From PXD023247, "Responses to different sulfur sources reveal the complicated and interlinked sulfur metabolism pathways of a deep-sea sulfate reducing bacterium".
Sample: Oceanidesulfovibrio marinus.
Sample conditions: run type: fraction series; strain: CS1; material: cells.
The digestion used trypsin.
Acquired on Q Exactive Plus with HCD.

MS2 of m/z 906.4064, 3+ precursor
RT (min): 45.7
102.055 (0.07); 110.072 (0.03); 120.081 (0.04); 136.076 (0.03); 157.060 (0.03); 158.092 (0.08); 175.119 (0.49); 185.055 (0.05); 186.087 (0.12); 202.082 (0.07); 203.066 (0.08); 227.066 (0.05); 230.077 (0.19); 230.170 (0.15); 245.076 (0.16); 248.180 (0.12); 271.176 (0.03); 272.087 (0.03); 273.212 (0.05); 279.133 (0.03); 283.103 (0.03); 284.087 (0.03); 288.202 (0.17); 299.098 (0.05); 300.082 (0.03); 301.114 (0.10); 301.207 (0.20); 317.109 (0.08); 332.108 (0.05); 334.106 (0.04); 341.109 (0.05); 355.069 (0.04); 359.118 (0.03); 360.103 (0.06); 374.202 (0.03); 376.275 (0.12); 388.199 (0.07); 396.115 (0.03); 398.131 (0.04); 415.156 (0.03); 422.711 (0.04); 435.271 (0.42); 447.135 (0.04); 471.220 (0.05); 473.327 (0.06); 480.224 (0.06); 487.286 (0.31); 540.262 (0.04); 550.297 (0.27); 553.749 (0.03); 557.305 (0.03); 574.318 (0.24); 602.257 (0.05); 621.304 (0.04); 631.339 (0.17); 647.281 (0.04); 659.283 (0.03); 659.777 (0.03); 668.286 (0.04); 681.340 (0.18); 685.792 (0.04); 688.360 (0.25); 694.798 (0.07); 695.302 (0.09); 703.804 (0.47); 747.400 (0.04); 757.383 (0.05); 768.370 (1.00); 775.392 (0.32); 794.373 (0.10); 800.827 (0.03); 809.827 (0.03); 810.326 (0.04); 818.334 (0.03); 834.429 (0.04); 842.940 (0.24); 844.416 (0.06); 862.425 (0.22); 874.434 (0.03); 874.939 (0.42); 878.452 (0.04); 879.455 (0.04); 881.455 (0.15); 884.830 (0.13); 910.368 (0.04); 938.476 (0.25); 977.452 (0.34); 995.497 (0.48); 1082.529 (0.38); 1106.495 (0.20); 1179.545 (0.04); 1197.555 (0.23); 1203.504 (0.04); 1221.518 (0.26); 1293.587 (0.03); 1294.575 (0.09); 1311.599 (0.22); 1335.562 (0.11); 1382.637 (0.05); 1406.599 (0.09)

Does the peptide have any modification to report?
Yes, this peptide carries a TMT 6/10/11-plex tag on the N-terminus.

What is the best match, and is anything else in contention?
[TMT6plex]-AWSGGSSDEDNANDSGGISMDFLR
Confidence: 0.99
Next best: none close

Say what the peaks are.
175.119 = y1 | 288.202 = y2 | 435.271 = y3 | 550.297 = y4 | 681.340 = y5 | 768.370 = y6 | 881.455 = y7 | 938.476 = y8 | 995.497 = y9 | 1082.529 = y10 | 1197.555 = y11 | 1311.599 = y12 | 1382.637 = y13 | 301.207 = b1 | 487.286 = b2 | 574.318 = b3 | 631.339 = b4 | 688.360 = b5 | 775.392 = b6 | 862.425 = b7 | 977.452 = b8 | 1106.495 = b9 | 1221.518 = b10 | 1335.562 = b11 | 1406.599 = b12 | 158.092 = y1-17 | 271.176 = y2-17 | 1179.545 = y11-18 | 1293.587 = y12-18 | 1294.575 = y12-17 | 757.383 = b6-18 | 844.416 = b7-18 | 1203.504 = b10-18 | 273.212 = a1 | 747.400 = a6 | 834.429 = a7 | 185.055 = internal SD-18 | 186.087 = internal NA | 202.082 = internal SGG | 203.066 = internal SD | 227.066 = internal DE-18 | 230.077 = internal DN | 245.076 = internal DE | 299.098 = internal NDS-18 | 301.114 = internal DNA | 317.109 = internal NDS | 332.108 = internal SDE | 334.106 = internal SMD | 341.109 = internal EDN-18 | 359.118 = internal EDN | 360.103 = internal DED | 415.156 = internal DNAN | 447.135 = internal SDED | 102.055 = imm. E | 120.081 = imm. F | 230.170 = whole tag

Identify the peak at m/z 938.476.
You are looking at y8 at m/z 938.476, which corresponds to the last 8 residues (GISMDFLR), charge 1+.